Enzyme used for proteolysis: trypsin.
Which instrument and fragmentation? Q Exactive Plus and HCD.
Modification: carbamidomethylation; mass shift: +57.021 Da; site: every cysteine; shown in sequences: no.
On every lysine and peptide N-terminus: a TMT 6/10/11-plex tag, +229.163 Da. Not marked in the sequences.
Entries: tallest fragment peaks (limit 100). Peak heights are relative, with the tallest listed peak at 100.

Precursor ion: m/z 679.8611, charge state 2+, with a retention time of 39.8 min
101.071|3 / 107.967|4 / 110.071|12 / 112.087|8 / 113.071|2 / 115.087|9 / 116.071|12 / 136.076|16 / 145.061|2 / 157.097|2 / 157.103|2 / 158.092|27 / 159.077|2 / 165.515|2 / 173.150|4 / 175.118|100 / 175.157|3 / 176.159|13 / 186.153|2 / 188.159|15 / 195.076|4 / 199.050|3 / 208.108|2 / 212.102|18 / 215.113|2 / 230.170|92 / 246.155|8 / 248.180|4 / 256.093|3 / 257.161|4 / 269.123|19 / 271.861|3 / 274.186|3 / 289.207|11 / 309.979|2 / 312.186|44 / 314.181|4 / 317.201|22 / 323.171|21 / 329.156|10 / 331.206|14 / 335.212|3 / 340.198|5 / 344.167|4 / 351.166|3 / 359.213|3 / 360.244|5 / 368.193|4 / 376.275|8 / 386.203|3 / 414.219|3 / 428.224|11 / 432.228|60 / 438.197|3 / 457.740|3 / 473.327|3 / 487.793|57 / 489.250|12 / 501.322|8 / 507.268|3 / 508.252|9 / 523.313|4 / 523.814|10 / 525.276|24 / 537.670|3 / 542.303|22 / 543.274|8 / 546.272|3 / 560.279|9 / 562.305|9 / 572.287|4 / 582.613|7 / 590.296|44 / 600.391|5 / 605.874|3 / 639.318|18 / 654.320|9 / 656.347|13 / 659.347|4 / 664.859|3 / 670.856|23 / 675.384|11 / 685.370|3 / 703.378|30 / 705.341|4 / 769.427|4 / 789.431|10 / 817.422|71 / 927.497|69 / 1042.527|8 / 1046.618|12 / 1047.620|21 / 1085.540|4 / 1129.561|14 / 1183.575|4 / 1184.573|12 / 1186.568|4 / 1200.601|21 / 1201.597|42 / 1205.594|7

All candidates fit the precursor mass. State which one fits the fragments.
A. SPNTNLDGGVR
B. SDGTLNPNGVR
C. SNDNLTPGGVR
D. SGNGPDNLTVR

The answer is B, SDGTLNPNGVR.

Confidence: 0.99
Explained peaks: 112.087 -> imm(R-NH3), 157.097 -> internal-GV, 158.092 -> y1-NH3+, 159.077 -> internal-GT, 175.118 -> y1+, 212.102 -> internal-NP, 230.170 -> intact tag, 257.161 -> y2-NH3+, 269.123 -> internal-PNG, 274.186 -> y2+, 289.207 -> a1+, 314.181 -> y3-NH3+, 317.201 -> b1+, 331.206 -> y3+, 368.193 -> internal-PNGV, 386.203 -> internal-GTLN, 414.219 -> b2-H2O+, 428.224 -> y4-NH3+, 432.228 -> b2+, 489.250 -> b3+, 525.276 -> y5-NH3+, 542.303 -> y5+, 562.305 -> a4+, 572.287 -> b4-H2O+, 590.296 -> b4+, 639.318 -> y6-NH3+, 656.347 -> y6+, 670.856 -> prec-H2O++, 675.384 -> a5+, 685.370 -> b5-H2O+, 703.378 -> b5+, 769.427 -> y7+, 789.431 -> a6+, 817.422 -> b6+, 927.497 -> y9+, 1042.527 -> y10+, 1085.540 -> b9+